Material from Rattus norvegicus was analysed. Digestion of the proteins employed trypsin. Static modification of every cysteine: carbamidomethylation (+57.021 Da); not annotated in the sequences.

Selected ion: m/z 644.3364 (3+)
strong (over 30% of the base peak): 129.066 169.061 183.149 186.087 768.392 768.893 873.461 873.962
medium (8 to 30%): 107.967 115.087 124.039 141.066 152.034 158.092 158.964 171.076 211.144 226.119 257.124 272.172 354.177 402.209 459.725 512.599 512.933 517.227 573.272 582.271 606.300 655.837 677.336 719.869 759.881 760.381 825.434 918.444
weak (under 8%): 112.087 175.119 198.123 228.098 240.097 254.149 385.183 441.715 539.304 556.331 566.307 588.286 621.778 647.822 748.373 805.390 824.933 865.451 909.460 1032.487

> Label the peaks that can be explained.
y12++ iso1 (768.89) | y12++ (768.39) | y14++ iso1 (873.96) | y14++ (873.46) | b2+ (186.09) | b2-NH3+ (169.06) | y12-NH3++ iso1 (760.38) | y2+ (272.17) | y12-NH3++ (759.88) | y10++ (655.84) | y11++ (719.87) | internal PQQ (354.18) | a2+ (158.09) | y13++ iso1 (825.43) | y1+ (175.12) | y13++ (824.93) | y4+ (556.33) | y7-NH3+ (909.46) | y4-NH3+ (539.30) | internal QQQ (385.18) | imm(R-NH3) (112.09)

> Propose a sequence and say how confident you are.
GQPLPQQQQQQNQRPR [near certain, 99%]

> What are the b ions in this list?
b2.

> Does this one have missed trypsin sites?
Missed cleavages: none.

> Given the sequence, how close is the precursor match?
Error -0.4 ppm vs. calculated m/z 644.3367.